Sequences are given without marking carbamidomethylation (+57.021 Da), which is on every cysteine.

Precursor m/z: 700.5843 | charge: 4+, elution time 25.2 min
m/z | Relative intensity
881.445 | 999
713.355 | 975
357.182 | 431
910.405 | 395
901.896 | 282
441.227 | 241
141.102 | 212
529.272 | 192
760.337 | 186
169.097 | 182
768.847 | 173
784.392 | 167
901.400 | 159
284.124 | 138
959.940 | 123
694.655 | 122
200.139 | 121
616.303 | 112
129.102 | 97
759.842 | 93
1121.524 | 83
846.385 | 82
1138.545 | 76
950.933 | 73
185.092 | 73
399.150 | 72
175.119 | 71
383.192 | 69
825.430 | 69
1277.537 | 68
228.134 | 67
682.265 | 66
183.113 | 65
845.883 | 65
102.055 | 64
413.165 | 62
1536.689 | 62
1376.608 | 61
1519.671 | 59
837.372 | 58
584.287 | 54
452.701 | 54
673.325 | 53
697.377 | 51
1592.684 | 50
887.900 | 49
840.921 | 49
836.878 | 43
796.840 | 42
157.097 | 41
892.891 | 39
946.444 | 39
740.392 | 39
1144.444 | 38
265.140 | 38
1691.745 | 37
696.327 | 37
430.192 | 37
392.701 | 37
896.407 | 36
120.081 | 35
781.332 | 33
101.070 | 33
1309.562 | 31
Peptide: QVSDLGSKGEHPEGDPGEVPAPSPQER
Confidence: probable, 90%
Also possible: none
PTMs: none
Elemental formula: C117H183N35O45
Monoisotopic mass: 2798.3107 Da
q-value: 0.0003
Species: Homo sapiens
Interpreted peaks: 175.119 = y1 | 529.272 = y4 | 265.140 = y4²⁺ | 616.303 = y5 | 713.355 = y6 | 357.182 = y6²⁺ | 784.392 = y7 | 392.701 = y7²⁺ | 881.445 = y8 | 441.227 = y8²⁺ | 228.134 = b2 | 430.192 = b4 | 1138.545 = b11 | 1536.689 = b15 | 768.847 = b15²⁺ | 845.883 = b17²⁺ | 910.405 = b18²⁺ | 959.940 = b19²⁺ | 696.327 = b21³⁺ | 413.165 = b4-NH3 | 1121.524 = b11-NH3 | 1519.671 = b15-NH3 | 759.842 = b15-H2O²⁺ | 760.337 = b15-NH3²⁺ | 836.878 = b17-H2O²⁺ | 837.372 = b17-NH3²⁺ | 901.400 = b18-H2O²⁺ | 901.896 = b18-NH3²⁺ | 950.933 = b19-H2O²⁺ | 101.070 = a1 | 200.139 = a2 | 141.102 = PA-CO internal | 157.097 = PS-CO internal | 169.097 = PA internal | 185.092 = PS internal | 284.124 = PEG internal | 383.192 = PGEV internal | 399.150 = PEGD internal | 102.055 = immonium E | 846.385 = b17²⁺ M+1

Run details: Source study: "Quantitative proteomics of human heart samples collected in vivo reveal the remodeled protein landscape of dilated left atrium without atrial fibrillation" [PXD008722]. In terms of species, the sample is from Homo sapiens. Recorded for this sample: material: right atrium biopsy; clinical group: mitral valve regurgitation; fraction: 11. Protein cleavage by trypsin. MS instrument: Q Exactive | fragmentation: HCD.